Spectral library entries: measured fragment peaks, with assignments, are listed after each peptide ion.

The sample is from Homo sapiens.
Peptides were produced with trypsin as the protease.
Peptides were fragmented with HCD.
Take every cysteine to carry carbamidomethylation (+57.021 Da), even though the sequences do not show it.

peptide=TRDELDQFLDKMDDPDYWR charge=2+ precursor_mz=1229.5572
110.072 = 14; 120.081 = 16 [immonium F]; 129.103 = 25; 136.076 = 24 [immonium Y]; 147.113 = 17;
158.093 = 10 [y1-NH3]; 159.092 = 13 [immonium W]; 175.119 = 79 [y1]; 237.135 = 27; 241.129 = 16 [b2-NH3];
244.093 = 10 [int. DQ]; 258.157 = 18 [b2]; 338.183 = 14; 361.199 = 16 [y2]; 373.184 = 54 [b3];
376.151 = 15 [int. PDY]; 502.226 = 27 [b4]; 524.262 = 287 [y3]; 615.311 = 14 [b5]; 629.327 = 13;
630.323 = 25; 632.337 = 11; 718.333 = 15 [y5-H2O]; 719.314 = 21 [y5-NH3]; 730.337 = 334 [b6];
736.342 = 1000 [y5]; 741.404 = 13; 851.368 = 176 [y6]; 858.398 = 14 [b7]; 933.464 = 16;
966.395 = 12 [y7]; 1005.468 = 11 [b8]; 1097.438 = 10 [y8]; 1132.565 = 13; 1176.578 = 23;
1190.529 = 11; 1199.539 = 14; 1200.030 = 27; 1207.539 = 30; 1212.039 = 15;
1212.526 = 17; 1220.549 = 76 [precursor-H2O^2]; 1221.046 = 136 [precursor-NH3^2]; 1225.532 = 167 [y9]; 1233.576 = 227 [b10];
1241.640 = 20; 1286.592 = 13; 1340.560 = 14 [y10]; 1482.795 = 11; 1515.816 = 10;
1607.739 = 119 [b13]; 1678.751 = 12; 1704.756 = 13 [b14-H2O]; 1705.739 = 17 [b14-NH3]; 1711.757 = 18 [y13-NH3];
1722.767 = 297 [b14]; 1728.772 = 43 [y13]; 1934.847 = 31 [b16]
Assignment confidence: near certain